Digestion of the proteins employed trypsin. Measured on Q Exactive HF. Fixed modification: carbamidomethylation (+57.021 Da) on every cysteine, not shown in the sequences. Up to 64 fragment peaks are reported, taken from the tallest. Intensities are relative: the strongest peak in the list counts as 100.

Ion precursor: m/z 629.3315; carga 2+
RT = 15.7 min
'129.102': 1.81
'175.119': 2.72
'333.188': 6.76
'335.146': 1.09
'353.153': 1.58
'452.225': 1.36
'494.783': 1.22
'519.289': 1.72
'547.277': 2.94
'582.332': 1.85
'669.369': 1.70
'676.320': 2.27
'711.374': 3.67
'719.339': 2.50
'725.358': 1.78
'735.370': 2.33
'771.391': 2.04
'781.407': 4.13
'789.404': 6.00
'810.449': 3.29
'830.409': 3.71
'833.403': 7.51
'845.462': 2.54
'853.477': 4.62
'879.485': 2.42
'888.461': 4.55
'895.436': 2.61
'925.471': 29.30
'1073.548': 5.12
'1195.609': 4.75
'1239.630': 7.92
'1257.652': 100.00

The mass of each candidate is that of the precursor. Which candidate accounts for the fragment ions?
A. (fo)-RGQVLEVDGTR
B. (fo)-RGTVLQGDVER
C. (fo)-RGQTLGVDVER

A, i.e. (fo)-RGQVLEVDGTR. The matched b and y ions number 11 for A, 2 for B and 3 for C.

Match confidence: 90%
Fragment assignments: 175.12 y1; 333.19 y3; 353.15 b3-NH3; 452.23 b4-NH3; 547.28 y5; 582.33 b5; 676.32 y6; 711.37 b6; 771.39 y7-H2O; 789.40 y7; 810.45 b7; 888.46 y8; 925.47 b8; 1073.55 y10; 1257.65 precursor